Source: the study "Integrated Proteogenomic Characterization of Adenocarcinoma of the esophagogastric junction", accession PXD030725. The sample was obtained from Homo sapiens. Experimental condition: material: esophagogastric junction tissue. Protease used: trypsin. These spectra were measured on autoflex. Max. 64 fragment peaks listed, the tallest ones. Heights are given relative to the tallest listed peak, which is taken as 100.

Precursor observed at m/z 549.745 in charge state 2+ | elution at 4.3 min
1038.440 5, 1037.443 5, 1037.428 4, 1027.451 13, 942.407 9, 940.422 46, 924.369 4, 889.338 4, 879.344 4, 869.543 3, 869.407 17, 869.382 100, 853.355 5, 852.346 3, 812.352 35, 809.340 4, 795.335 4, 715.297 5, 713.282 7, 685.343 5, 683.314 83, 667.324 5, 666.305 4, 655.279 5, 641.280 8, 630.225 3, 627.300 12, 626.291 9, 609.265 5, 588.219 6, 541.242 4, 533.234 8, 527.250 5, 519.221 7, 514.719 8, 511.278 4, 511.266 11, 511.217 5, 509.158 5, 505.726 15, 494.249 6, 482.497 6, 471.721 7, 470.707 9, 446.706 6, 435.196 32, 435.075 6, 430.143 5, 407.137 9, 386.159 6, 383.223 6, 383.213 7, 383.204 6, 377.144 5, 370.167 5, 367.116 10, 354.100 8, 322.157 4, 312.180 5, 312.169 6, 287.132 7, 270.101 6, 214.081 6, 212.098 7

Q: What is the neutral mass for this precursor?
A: 1097.475 Da, found by subtracting 1.00728 from the m/z and multiplying the difference by 2.

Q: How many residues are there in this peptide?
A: 11 residues long.

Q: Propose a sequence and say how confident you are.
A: ASAGEGDQAHR 0.99

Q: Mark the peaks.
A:
y8 869.382
y6 683.314
y9 940.422
y7 812.352
y8^2+ 435.196
y10-17^2+ 505.726
y10 1027.451
y5 626.291
y9^2+ 470.707
b4 287.132
y3 383.213
b3-18 212.098
y4-17 494.249
b7 588.219
y5-17 609.265
y2 312.180
y4 511.278
y6-17 666.305
parent-17^2+ 541.242
b10 924.369
y7-17 795.335
y8-17 852.346

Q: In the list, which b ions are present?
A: b4, b7 and b10.